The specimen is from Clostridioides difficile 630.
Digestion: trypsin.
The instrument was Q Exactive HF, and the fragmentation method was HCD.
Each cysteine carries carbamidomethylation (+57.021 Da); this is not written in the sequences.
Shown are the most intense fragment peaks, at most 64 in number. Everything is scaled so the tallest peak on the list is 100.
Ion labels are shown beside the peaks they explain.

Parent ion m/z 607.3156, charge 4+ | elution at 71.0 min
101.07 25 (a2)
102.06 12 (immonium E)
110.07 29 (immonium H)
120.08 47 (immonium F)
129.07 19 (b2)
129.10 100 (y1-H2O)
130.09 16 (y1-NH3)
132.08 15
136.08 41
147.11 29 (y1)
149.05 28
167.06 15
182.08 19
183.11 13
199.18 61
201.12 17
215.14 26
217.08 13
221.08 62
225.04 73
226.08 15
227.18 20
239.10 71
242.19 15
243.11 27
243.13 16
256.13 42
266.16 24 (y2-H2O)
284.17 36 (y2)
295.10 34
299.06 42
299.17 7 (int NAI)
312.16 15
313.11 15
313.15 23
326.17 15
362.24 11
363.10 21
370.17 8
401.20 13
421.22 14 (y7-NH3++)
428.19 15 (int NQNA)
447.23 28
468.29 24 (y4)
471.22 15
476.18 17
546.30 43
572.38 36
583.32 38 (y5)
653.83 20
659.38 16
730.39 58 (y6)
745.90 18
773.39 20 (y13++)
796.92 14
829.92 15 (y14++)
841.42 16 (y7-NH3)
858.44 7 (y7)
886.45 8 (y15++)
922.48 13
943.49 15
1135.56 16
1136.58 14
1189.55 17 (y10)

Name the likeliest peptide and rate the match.
  AGVNQNAIIKDISDEQFDALHK (secure, 98%)

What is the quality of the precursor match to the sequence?
m/z calculated: 607.3132. Resulting error: +3.9 ppm.

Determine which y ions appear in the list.
y1, y2, y4, y5, y6, y7, y10, y13, y14 and y15.

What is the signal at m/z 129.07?
m/z 129.07, ion b2, the first 2 residues (AG), charge 1+.

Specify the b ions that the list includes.
b2.